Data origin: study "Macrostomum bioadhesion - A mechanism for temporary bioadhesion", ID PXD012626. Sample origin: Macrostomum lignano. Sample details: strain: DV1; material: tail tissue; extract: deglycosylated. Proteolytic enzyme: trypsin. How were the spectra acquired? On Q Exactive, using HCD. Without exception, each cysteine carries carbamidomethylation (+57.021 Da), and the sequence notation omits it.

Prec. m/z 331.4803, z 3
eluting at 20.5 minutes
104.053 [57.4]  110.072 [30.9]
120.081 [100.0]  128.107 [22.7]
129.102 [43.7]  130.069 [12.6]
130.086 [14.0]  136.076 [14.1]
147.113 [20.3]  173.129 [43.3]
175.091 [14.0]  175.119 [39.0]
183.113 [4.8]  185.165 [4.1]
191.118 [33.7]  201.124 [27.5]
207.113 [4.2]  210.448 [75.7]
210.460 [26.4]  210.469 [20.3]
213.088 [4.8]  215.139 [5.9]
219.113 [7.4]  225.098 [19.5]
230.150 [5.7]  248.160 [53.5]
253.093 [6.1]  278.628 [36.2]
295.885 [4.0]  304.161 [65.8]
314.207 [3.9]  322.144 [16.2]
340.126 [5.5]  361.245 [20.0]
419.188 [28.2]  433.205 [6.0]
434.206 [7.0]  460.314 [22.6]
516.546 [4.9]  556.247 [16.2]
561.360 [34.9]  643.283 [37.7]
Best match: MAFSHDER
Estimated confidence: almost certain
Mods: none | Molecular formula: C41H61N13O14S | Calculated monoisotopic mass: 991.4182 Da | Mass error: +0.9 ppm | Cleavages seen: 5 of 7 | Stretches of unproven order: M1-F3
Annotated peaks: imm M (104.053) | imm H (110.072) | imm F (120.081) | a2 (175.091) | y1 (175.119) | internal-AF-CO (191.118) | internal-AF (219.113) | internal-SH (225.098) | internal-HD (253.093) | y4(2+) (278.628) | y2 (304.161) | y5(2+) (322.144) | internal-SHD (340.126) | y3 (419.188) | y4 (556.247) | y5 (643.283)